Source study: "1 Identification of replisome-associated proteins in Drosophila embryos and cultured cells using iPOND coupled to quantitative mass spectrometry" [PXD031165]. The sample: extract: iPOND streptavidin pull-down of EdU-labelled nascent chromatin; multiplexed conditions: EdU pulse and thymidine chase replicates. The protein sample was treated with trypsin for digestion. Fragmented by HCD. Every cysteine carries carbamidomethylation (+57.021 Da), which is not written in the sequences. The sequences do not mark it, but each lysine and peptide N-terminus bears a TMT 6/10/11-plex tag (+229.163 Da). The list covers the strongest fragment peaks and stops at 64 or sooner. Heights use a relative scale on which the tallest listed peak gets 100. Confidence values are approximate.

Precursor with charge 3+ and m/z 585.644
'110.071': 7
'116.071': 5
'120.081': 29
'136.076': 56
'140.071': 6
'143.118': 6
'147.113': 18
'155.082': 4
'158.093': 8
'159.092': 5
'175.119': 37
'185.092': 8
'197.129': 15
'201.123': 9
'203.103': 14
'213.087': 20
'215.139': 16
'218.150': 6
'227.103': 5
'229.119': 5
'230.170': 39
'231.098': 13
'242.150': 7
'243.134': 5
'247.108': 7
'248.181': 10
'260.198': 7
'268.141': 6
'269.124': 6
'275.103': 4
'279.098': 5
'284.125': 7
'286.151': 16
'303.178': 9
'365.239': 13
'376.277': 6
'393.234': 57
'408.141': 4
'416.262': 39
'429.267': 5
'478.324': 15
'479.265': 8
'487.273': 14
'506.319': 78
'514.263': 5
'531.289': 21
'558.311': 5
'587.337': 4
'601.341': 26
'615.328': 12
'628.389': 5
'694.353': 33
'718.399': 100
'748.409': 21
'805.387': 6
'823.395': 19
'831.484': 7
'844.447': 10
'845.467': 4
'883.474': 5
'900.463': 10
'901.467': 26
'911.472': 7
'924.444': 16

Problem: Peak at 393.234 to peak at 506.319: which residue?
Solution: Observed 113.085, residue mass 113.084, matched to leucine or isoleucine (L/I).

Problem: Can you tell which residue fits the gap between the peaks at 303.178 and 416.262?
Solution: The gap amounts to 113.084; the matching residue is leucine or isoleucine (L/I) at residue mass 113.084.

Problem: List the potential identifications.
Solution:
#1 YIPDITEYDIQR	confident

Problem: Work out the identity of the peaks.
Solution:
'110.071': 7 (?)
'116.071': 5 (?)
'120.081': 29 (?)
'136.076': 56 (immonium Y)
'140.071': 6 (?)
'143.118': 6 (?)
'147.113': 18 (?)
'155.082': 4 (?)
'158.093': 8 (y1-NH3+)
'159.092': 5 (?)
'175.119': 37 (y1+)
'185.092': 8 (int(PD-CO))
'197.129': 15 (int(IT-H2O))
'201.123': 9 (int(DI-CO))
'203.103': 14 (int(TE-CO))
'213.087': 20 (int(PD))
'215.139': 16 (int(IT))
'218.150': 6 (?)
'227.103': 5 (?)
'229.119': 5 (int(DI))
'230.170': 39 (cleaved tag)
'231.098': 13 (int(TE))
'242.150': 7 (int(IQ))
'243.134': 5 (?)
'247.108': 7 (?)
'248.181': 10 (?)
'260.198': 7 (?)
'268.141': 6 (?)
'269.124': 6 (?)
'275.103': 4 (?)
'279.098': 5 (int(YD))
'284.125': 7 (?)
'286.151': 16 (y2-NH3+)
'303.178': 9 (y2+)
'365.239': 13 (a1+)
'376.277': 6 (?)
'393.234': 57 (b1+)
'408.141': 4 (int(EYD))
'416.262': 39 (y3+)
'429.267': 5 (?)
'478.324': 15 (a2+)
'479.265': 8 (?)
'487.273': 14 (?)
'506.319': 78 (b2+)
'514.263': 5 (y4-NH3+)
'531.289': 21 (y4+)
'558.311': 5 (?)
'587.337': 4 (?)
'601.341': 26 (?)
'615.328': 12 (?)
'628.389': 5 (?)
'694.353': 33 (y5+)
'718.399': 100 (b4+)
'748.409': 21 (?)
'805.387': 6 (y6-H2O+)
'823.395': 19 (y6+)
'831.484': 7 (b5+)
'844.447': 10 (?)
'845.467': 4 (?)
'883.474': 5 (?)
'900.463': 10 (?)
'901.467': 26 (?)
'911.472': 7 (?)
'924.444': 16 (y7+)